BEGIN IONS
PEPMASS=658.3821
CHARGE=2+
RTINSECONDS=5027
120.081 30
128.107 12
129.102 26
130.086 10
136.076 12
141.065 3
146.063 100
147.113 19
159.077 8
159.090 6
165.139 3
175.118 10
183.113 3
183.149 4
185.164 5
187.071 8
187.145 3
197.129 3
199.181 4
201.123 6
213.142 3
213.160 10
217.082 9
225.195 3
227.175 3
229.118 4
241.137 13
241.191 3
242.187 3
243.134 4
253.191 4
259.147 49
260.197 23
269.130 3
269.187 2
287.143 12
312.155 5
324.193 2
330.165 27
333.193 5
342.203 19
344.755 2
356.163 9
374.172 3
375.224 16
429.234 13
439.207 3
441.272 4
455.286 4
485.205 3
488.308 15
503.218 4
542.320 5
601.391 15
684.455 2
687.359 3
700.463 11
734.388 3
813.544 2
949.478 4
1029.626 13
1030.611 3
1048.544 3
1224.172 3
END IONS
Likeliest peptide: [Delta:H(2)C(2)]-M[Oxidation]LSELVLLDLK, high
Theoretical neutral mass: 1314.7469 Da
Precursor error: +2.1 ppm
Share of listed intensity explained: 73%
Backbone bonds with an ion: 9 of 10
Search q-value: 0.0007
Protein's organism: Treponema denticola
Precursor neutral mass: 1314.750 Da
Assignments:
y1 147.11
y2 260.20
y3 375.22
y4 488.31
y5 601.39
y6 700.46
y7 813.54
y9 1029.63
b2 287.14
b3 374.17
b4 503.22
y1-18 129.10
y1-17 130.09
y2-18 242.19
b2-18 269.13
b3-18 356.16
b4-18 485.21
a1 146.06
a2 259.15
internal LS-18 183.11
internal LV-28 185.16
internal LL-28 199.18
internal LS 201.12
internal LV 213.16
internal SE 217.08
internal LL 227.18
internal LD 229.12
internal EL 243.13
internal LSE-18 312.16
internal ELV-18 324.19
internal LSE 330.17
internal ELV 342.20
internal SELV 429.23
internal VLLD 441.27
internal ELVL 455.29

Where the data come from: The origin of the sample is Treponema denticola ATCC 35405. The sample: strain: ATCC 35405. Digestion enzyme: trypsin. Acquired on Q Exactive.